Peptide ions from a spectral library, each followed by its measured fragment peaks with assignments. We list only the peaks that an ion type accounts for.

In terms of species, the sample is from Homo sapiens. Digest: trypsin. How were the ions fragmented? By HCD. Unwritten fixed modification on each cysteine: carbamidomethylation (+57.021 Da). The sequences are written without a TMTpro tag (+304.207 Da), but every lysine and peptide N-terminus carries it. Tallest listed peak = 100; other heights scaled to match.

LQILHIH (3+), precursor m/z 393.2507
110.071	81	immonium H
138.066	4	y1-H2O
156.076	72	y1
203.613	9	y3^2
251.150	84	y2-H2O
260.155	4	y4^2
269.160	36	y2
305.215	58	cleaved tag
364.234	50	internal ILH
372.214	3	y6-NH3^2
390.304	30	a1
406.219	18	y3
418.299	100	b1
477.316	3	internal ILHI
518.362	8	a2
519.302	12	y4
529.332	2	b2-NH3
546.357	66	b2
631.444	4	a3
632.390	2	y5
642.416	4	b3-NH3
659.441	12	b3
743.420	4	y6-NH3
772.525	3	b4
Match probability: 99%

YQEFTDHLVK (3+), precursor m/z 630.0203
110.071	100	immonium H
120.081	19	immonium F
136.075	4	immonium Y
223.155	4	internal HL-CO
225.099	6	internal DH-CO
251.151	5	internal HL
253.094	3	internal DH
305.215	10	cleaved tag
354.143	3	internal TDH
400.769	3	y4^2
451.321	35	y1
468.279	10	b1
550.389	36	y2
596.338	7	b2
613.297	5	b7^2
663.474	14	y3
725.380	15	b3
800.536	3	y4
872.448	5	b4
973.497	3	b5
974.499	4	b5 isotope
1088.516	16	b6
Match probability: 99%

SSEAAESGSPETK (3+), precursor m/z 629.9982
145.061	11	internal SG
185.092	6	internal SP
199.108	36	internal PE-CO
201.087	13	internal EA
227.102	37	internal PE
305.215	13	cleaved tag
328.150	7	internal PET
380.730	19	y4-H2O^2
389.736	39	y4^2
392.248	12	b1
451.321	42	y1
479.279	7	b2
534.358	5	y2-H2O
552.368	87	y2
580.327	6	a3
590.311	4	b3-H2O
608.321	56	b3
651.365	8	a4
661.348	5	b4-H2O
679.358	100	b4
681.411	41	y3
722.401	7	a5
732.384	5	b5-H2O
750.395	79	b5
760.452	4	y4-H2O
778.463	73	y4
851.443	6	a6
879.438	37	b6
922.518	5	y6
966.469	10	b7
1023.489	11	b8
1082.528	10	a9
1092.513	8	b9-H2O
1110.522	11	b9
Match probability: 99%

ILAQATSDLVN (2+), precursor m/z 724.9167
232.129	14	y2
305.215	33	cleaved tag
390.304	12	a1
418.299	52	b1
531.383	75	b2
602.419	84	b3
730.477	100	b4
801.514	53	b5
1104.620	55	b8
Match probability: 99%